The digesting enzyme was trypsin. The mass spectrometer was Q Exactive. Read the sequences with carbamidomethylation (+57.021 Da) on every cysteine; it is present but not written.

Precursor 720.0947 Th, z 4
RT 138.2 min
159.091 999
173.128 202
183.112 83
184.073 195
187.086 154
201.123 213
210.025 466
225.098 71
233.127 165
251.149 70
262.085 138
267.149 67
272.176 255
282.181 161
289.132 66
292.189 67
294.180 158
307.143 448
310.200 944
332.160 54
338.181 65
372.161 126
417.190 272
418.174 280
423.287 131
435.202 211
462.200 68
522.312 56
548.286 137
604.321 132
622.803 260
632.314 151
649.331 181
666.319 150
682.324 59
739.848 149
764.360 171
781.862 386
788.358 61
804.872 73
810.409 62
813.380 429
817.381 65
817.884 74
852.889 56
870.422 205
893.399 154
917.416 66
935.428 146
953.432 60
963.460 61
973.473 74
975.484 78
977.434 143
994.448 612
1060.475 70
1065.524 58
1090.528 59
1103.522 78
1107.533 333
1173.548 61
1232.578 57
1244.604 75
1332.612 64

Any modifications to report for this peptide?
The answer is no.

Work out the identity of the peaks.
immonium W: 159.091
a2: 173.128
b2-H2O: 183.112
b2: 201.123
int. SH: 225.098
int. HL: 251.149
int. TC: 262.085
b3-H2O: 282.181
y2-H2O: 289.132
y2: 307.143
int. SHL: 338.181
y3-H2O: 417.190
y3-NH3: 418.174
y3: 435.202
int. TVTC: 462.200
y4: 548.286
y10^2+: 622.803
y5-NH3: 632.314
y5: 649.331
y11^2+: 666.319
y12^2+: 739.848
y6: 764.360
b8-H2O: 788.358
y13-NH3^2+: 804.872
y13^2+: 813.380
y7: 893.399
b9-H2O: 935.428
b9: 953.432
y8-NH3: 977.434
y8: 994.448
y9: 1107.533
y10: 1244.604

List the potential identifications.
{"VTVTCTSGFWIFFSHLTEDTIQCK": "99%"}